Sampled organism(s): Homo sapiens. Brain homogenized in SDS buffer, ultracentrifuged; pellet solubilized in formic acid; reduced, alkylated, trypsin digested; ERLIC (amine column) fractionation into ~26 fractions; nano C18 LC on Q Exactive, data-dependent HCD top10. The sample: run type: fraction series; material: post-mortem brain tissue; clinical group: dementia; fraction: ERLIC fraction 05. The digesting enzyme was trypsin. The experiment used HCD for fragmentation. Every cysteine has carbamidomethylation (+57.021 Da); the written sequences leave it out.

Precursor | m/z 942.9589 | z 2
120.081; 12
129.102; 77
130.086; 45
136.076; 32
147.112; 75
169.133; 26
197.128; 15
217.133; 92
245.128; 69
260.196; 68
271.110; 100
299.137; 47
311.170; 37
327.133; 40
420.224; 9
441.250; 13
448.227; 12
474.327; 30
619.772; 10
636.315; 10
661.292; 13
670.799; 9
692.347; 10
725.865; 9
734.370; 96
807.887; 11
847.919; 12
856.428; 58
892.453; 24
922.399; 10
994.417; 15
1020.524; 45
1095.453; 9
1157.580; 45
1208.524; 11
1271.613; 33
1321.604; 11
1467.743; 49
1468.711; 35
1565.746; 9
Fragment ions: 120.081 [imm F], 129.102 [y1-H2O], 130.086 [y1-NH3], 147.112 [y1], 169.133 [internal-PV-CO], 197.128 [internal-PV], 217.133 [internal-PF-CO], 245.128 [internal-PF], 260.196 [y2], 271.110 [b2], 311.170 [internal-PVN], 441.250 [internal-PFPV], 448.227 [internal-PVNH], 474.327 [y4], 636.315 [y12++], 692.347 [internal-PFPVNH], 725.865 [y14-NH3++], 734.370 [y14++], 847.919 [y16-NH3++], 856.428 [y16++], 892.453 [y8], 1020.524 [y10], 1157.580 [y11], 1271.613 [y12], 1467.743 [y14]
Sequences that fit:
* (ac)-MPFPVNHGASSEDTLLK	99%
Modified residues: acetylation on the N-terminus
Formula: C83H129N21O27S
Precursor mass error: -2.9 ppm
Source protein: Ubiquitin carboxyl-terminal hydrolase isozyme L1 (UCHL1, P09936)